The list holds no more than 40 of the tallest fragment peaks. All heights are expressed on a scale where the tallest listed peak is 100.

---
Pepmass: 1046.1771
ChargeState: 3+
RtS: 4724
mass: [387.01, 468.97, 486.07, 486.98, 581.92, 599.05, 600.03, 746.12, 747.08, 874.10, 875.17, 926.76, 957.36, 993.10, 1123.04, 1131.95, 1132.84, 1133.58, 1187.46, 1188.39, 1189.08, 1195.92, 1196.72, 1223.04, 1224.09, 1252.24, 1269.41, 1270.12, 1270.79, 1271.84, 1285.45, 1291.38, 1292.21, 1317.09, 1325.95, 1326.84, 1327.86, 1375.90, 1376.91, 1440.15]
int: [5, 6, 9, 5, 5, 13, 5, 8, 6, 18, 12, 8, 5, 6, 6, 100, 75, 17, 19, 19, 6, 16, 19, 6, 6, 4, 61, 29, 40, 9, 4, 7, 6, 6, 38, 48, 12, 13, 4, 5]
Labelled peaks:
| m/z | ion |
|---|---|
| 387.01 | b3 |
| 486.07 | b4 |
| 599.05 | b5 |
| 600.03 | b5 isotope |
| 746.12 | b6 |
| 874.10 | b7 |
| 875.17 | b7 isotope |
| 926.76 | y17^2 |
| 1123.04 | y21-H2O^2 |
| 1131.95 | y21^2 |
| 1187.46 | y22-NH3^2 or y22-H2O^2 |
| 1195.92 | y22^2 |
| 1269.41 | y23^2 |
| 1317.09 | y24-H2O^2 |
| 1325.95 | y24^2 |
| 1375.90 | y25^2 |
| 1440.15 | y26^2 |
Candidates:
1. C(cam)PEVLFQPSLIGMEAAGIHETTYNSIMK (confidence 65%)
2. C(cam)PEVLFQPSIIGMEAAGIHETTYNSIMK (confidence 25%)
Mass alone cannot separate the I and L versions.
Neutral mass: 3135.509 Da

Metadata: Digestion: trypsin. Fragmentation mode: CID. Fragment tolerance: 0.5 m/z.